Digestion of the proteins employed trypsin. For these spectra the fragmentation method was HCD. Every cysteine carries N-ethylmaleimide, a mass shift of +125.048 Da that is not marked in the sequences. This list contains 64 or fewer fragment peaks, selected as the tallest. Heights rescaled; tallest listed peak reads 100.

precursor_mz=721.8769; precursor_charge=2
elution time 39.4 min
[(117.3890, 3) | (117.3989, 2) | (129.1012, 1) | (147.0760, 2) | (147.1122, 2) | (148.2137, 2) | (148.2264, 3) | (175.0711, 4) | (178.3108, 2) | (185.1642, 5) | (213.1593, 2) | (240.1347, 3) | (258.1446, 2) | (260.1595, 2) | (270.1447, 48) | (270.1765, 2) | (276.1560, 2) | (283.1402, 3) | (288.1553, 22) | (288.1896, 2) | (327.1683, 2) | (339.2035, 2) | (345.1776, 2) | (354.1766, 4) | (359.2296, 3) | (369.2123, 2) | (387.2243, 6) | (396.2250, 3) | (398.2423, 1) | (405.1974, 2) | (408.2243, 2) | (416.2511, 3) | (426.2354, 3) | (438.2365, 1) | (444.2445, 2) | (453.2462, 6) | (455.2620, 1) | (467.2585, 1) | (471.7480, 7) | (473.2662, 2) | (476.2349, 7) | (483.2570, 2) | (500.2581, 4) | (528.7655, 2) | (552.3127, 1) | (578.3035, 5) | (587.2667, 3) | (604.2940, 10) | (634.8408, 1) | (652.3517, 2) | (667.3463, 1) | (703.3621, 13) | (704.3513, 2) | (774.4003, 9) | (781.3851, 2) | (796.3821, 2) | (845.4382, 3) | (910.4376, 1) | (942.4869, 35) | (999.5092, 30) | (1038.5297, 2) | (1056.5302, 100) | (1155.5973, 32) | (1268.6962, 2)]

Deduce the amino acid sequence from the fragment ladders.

For the precursor at m/z 721.8769 in charge state 2+, the neutral mass is 1441.739 Da.

Stepping through the y ions from the C-terminus, beginning from water plus a proton (19.018):
y1 147.1122: +128.0944 = K
y2 276.1560: +129.0438 = E
y3 405.1974: +129.0414 = E
y4 476.2349: +71.0375 = A
y5 604.2940: +128.0591 = Q
y6 703.3621: +99.0681 = V
y7 774.4003: +71.0382 = A
y8 845.4382: +71.0379 = A
y9 942.4869: +97.0487 = P
y10 999.5092: +57.0223 = G
y11 1056.5302: +57.0210 = G
y12 1155.5973: +99.0671 = V
Gap from the last y ion to MH+: 287.15 = a gap that fits M + R (order open)

For the b series, read from the N-terminus and start from a proton (1.007):
b2 175.0711: +174.0638 = perhaps S + S
b3 288.1553: +113.0842 = L/I
b4 387.2243: +99.0690 = V
b5 444.2445: +57.0202 = G

The steps fix [gap 174.0638]LVGGPAAVQAEEK, where a mass stands for residues that they leave open. Read L as L or I.

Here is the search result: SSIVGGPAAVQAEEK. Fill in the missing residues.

The gap of 174.0638 is SS, calculated 174.064.
Whole peptide: calculated 1441.741 Da, measured 1441.739.

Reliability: confident
What each peak is: 129.1012 y(1)-18, 147.0760 a(2), 147.1122 y(1), 175.0711 b(2), 185.1642 int IV-28, 213.1593 int IV, 240.1347 int PAA, 258.1446 y(2)-18, 260.1595 a(3), 270.1447 b(3)-18, 276.1560 y(2), 283.1402 int GGPA, 288.1553 b(3), 339.2035 int PAAV, 359.2296 a(4), 369.2123 b(4)-18, 387.2243 b(4), 405.1974 y(3), 416.2511 a(5), 426.2354 b(5)-18, 444.2445 b(5), 467.2585 int PAAVQ, 471.7480 y(9)(2+), 476.2349 y(4), 483.2570 b(6)-18, 500.2581 y(10)(2+), 528.7655 y(11)(2+), 578.3035 y(12)(2+), 587.2667 y(5)-17, 604.2940 y(5), 634.8408 y(13)(2+), 703.3621 y(6), 774.4003 y(7), 845.4382 y(8), 942.4869 y(9), 999.5092 y(10), 1038.5297 y(11)-18, 1056.5302 y(11), 1155.5973 y(12)